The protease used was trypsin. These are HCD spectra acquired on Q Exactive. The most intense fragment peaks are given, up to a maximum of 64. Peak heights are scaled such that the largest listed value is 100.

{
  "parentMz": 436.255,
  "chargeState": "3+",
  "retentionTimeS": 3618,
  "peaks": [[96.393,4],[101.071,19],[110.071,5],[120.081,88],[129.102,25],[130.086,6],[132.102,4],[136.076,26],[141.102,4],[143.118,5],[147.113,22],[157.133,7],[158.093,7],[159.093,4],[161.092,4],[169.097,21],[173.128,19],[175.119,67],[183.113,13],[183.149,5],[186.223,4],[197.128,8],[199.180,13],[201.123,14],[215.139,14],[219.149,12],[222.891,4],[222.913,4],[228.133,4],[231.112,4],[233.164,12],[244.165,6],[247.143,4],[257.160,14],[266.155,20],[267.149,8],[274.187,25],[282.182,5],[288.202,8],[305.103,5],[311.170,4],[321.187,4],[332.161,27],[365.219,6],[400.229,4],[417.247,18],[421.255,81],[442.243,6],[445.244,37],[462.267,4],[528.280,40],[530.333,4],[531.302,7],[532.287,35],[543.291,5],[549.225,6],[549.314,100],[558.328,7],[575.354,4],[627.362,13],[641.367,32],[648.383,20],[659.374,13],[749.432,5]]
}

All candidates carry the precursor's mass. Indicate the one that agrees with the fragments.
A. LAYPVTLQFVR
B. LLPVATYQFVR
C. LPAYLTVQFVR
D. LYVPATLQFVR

C, sequence LPAYLTVQFVR.

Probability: 0.99
Ion assignments:
y1	175.119
y2	274.187
y3	421.255
y4	549.314
y5	648.383
y6	749.432
b3	282.182
b4	445.244
b5	558.328
b6	659.374
y1-NH3	158.093
y2-NH3	257.160
y4-H2O	531.302
y4-NH3	532.287
b6-H2O	641.367
a2	183.149
a4	417.247
a5	530.333
int(PA-CO)	141.102
int(PA)	169.097
int(TV-CO)	173.128
int(TV-H2O)	183.113
int(LT-H2O)	197.128
int(TV)	201.123
int(LT)	215.139
int(FV-CO)	219.149
int(VQ)	228.133
int(FV)	247.143
int(PAY)	332.161
immonium Q	101.071
immonium F	120.081
immonium Y	136.076